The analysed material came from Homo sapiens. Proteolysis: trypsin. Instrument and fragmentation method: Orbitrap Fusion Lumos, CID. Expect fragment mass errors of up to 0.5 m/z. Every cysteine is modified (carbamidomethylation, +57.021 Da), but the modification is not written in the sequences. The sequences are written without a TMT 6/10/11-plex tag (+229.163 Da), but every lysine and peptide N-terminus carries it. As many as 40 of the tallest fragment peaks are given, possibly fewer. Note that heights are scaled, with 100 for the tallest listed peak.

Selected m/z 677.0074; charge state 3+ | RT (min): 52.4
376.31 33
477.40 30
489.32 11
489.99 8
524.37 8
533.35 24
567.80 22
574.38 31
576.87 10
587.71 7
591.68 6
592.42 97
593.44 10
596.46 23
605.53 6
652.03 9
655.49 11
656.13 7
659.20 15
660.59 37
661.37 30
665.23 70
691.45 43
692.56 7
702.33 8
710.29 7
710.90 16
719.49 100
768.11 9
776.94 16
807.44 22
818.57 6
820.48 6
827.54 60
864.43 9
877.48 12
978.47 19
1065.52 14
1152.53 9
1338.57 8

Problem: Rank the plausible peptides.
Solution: {"CVGNFGNSSGEVDTK": "near certain"}

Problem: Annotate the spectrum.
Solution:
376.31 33 y1
477.40 30 y2
489.32 11 b2
489.99 8 b7(2+)
524.37 8 b8-H2O(2+)
533.35 24 b8(2+)
567.80 22 b9-H2O(2+)
574.38 31 y3-H2O or y9-H2O(2+)
576.87 10 b9(2+)
587.71 7 ?
591.68 6 ?
592.42 97 y3
593.44 10 y3 13C
596.46 23 b10-H2O(2+)
605.53 6 b10(2+)
652.03 9 ?
655.49 11 ?
656.13 7 ?
659.20 15 ?
660.59 37 ?
661.37 30 ?
665.23 70 ?
691.45 43 y4
692.56 7 y4 13C
702.33 8 ?
710.29 7 b12-H2O(2+)
710.90 16 ?
719.49 100 b12(2+)
768.11 9 b13-H2O(2+)
776.94 16 b13(2+)
807.44 22 b5
818.57 6 b14-H2O(2+)
820.48 6 ?
827.54 60 b14(2+)
864.43 9 b6
877.48 12 y6
978.47 19 b7
1065.52 14 b8
1152.53 9 b9
1338.57 8 b11

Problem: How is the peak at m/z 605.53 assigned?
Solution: The peak at m/z 605.53 is assigned to b10(2+), which represents the first 10 residues (CVGNFGNSSG), charge 2+.

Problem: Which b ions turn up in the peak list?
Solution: b2, b5, b6, b7, b8, b9, b10, b11, b12, b13 and b14.

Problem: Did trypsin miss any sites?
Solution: No missed sites.

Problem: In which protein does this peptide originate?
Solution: CWF19-like protein 1 (CWF19L1, Q69YN2), residues 160 to 174.